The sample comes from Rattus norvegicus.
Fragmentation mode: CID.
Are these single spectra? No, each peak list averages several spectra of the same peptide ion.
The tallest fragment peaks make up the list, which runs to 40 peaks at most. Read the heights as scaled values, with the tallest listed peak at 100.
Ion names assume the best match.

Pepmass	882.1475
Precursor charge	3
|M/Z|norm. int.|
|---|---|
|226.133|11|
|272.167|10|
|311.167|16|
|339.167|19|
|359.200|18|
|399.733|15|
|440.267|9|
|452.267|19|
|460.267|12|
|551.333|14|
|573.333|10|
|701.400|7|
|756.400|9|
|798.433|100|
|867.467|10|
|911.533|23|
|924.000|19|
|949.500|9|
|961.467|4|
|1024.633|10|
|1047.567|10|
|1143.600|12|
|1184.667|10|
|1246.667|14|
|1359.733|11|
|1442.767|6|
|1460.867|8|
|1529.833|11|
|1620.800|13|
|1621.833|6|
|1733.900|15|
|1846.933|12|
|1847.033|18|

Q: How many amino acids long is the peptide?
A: Its length is 24 residues.

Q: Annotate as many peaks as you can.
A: 272.167 -> y2 +PR, 359.200 -> y3 +S, 460.267 -> y4 +T, 573.333 -> y5 +L, 701.400 -> y6 +Q, 798.433 -> y7 +P, 399.733 -> y7++, 911.533 -> y8 +L, 1024.633 -> y9 +L, 1184.667 -> y10 +C[Carbamidomethyl], 1047.567 -> y18++, 339.167 -> b4, 452.267 -> b5 +L, 551.333 -> b6 +V, 949.500 -> b9 +NFH, 1246.667 -> b12 +PSI, 1359.733 -> b13 +L, 1620.800 -> b15 +TC[Carbamidomethyl], 1733.900 -> b16 +L, 867.467 -> b16++, 1847.033 -> b17 +L, 924.000 -> b17++, 1143.600 -> b21++, 1442.767 -> b14-H2O

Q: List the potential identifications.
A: Q[Gln->pyro-Glu]GGLLVNFHPSILTC[Carbamidomethyl]LLPQLTSPR
Conf.: firm, 99%

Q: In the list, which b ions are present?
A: b4, b5, b6, b9, b12, b13, b15, b16, b17 and b21.